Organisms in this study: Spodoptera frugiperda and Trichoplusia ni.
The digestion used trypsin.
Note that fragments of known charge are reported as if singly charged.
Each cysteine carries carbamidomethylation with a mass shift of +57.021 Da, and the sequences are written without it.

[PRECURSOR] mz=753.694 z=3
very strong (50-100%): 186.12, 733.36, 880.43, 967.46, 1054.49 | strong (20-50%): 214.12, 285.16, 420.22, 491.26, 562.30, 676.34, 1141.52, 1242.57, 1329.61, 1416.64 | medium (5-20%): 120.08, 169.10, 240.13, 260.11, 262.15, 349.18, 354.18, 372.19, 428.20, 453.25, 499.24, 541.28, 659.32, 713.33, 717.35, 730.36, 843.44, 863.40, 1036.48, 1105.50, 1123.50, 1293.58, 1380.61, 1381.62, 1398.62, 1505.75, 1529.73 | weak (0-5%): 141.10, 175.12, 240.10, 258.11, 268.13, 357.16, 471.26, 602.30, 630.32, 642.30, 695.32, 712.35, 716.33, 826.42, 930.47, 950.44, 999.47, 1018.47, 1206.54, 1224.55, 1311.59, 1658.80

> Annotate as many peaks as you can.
{"y1": 175.12, "y2": 262.15, "y3": 349.18, "y4": 420.22, "y5": 491.26, "y6": 562.30, "y7": 676.34, "y8": 733.36, "y9": 880.43, "y10": 967.46, "y11": 1054.49, "y12": 1141.52, "y13": 1242.57, "y14": 1329.61, "y15": 1416.64, "y16": 1529.73, "b2": 214.12, "b3": 285.16, "b4": 372.19, "b5": 471.26, "b6": 602.30, "b7": 659.32, "b8": 730.36, "b9": 843.44, "b10": 930.47, "y8-NH3": 716.33, "y9-NH3": 863.40, "y10-NH3": 950.44, "y11-H2O": 1036.48, "y12-H2O": 1123.50, "y13-H2O": 1224.55, "y14-H2O": 1311.59, "y15-H2O": 1398.62, "b3-NH3": 268.13, "b4-H2O": 354.18, "b5-H2O": 453.25, "b7-NH3": 642.30, "b8-H2O": 712.35, "b8-NH3": 713.33, "b9-NH3": 826.42, "a2": 186.12, "internal-MGA": 260.11, "immonium F": 120.08}

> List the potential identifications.
NVASVMGALSSTSSSFGNAAASSR (confidence 0.99)

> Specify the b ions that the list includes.
b2, b3, b4, b5, b6, b7, b8, b9 and b10.

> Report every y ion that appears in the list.
y1, y2, y3, y4, y5, y6, y7, y8, y9, y10, y11, y12, y13, y14, y15 and y16.